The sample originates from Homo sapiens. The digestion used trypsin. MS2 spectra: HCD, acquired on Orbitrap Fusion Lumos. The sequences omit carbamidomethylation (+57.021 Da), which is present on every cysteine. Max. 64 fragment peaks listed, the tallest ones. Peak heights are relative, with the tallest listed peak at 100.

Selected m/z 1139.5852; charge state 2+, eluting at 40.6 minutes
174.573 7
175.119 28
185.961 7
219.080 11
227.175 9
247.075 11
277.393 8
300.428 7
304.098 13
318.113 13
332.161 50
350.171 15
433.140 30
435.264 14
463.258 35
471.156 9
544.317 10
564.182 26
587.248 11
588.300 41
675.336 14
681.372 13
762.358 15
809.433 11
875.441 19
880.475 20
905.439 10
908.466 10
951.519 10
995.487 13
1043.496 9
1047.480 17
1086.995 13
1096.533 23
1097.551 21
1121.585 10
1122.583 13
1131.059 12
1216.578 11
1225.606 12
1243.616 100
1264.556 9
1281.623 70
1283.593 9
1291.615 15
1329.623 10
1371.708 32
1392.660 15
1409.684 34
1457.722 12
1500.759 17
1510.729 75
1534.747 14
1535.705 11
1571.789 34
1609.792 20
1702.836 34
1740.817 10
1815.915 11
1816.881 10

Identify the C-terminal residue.
That is lysine (K).

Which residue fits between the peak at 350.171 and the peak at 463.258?
Taking the difference yields 113.087, in agreement with leucine or isoleucine (L/I), residue mass 113.084.

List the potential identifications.
YSVLIMAEKPVGDLSSPNETK
Probability: 99%

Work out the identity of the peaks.
* 588.300 = y5
* 675.336 = y6 +S
* 762.358 = y7 +S
* 875.441 = y8 +L
* 1047.480 = y10 +GD
* 1243.616 = y12 +PV
* 1371.708 = y13 +K
* 1500.759 = y14 +E
* 1571.789 = y15 +A
* 1702.836 = y16 +M
* 1815.915 = y17 +I
* 908.466 = y17^2
* 350.171 = b3 +YSV
* 463.258 = b4 +L
* 1225.606 = y12-H2O
* 332.161 = b3-H2O
* 1131.059 = p-NH3^2